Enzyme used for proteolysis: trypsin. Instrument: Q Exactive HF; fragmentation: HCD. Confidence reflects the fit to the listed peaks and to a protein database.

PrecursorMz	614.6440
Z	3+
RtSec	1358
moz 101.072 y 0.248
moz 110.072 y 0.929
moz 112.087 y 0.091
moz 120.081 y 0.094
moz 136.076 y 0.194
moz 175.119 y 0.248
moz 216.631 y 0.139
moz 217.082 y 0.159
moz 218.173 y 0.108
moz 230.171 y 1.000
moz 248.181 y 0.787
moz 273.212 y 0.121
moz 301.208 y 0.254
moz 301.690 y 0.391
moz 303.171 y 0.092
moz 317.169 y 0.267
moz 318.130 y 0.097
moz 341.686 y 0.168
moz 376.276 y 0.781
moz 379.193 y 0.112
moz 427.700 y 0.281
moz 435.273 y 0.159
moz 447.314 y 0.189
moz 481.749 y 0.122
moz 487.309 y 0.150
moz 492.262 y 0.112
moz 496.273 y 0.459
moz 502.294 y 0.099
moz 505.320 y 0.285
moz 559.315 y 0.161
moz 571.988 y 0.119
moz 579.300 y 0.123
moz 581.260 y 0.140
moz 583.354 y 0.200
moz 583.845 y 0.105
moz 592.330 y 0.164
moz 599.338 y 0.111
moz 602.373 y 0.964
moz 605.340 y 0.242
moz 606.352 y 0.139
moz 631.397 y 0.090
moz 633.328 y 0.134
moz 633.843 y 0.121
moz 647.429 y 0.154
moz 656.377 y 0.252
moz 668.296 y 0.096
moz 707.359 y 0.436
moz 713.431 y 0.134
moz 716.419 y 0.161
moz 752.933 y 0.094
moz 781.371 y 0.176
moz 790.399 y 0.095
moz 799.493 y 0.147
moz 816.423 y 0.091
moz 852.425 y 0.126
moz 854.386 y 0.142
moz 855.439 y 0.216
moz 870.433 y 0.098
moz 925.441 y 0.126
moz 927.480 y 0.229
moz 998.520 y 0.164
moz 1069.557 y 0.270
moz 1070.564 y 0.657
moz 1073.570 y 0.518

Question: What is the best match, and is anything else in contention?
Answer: {"(+229.16)-DFSQM(+15.99)ASNNPEK(+229.16)": "99%"}

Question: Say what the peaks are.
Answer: imm(Q) 101.072, imm(F) 120.081, tag ion 230.171, y3^2 301.690, y1 376.276, y2-18 487.309, b2 492.262, y2 505.320, b3 579.300, y3 602.373, b4 707.359, y4 716.419, b5-64 790.399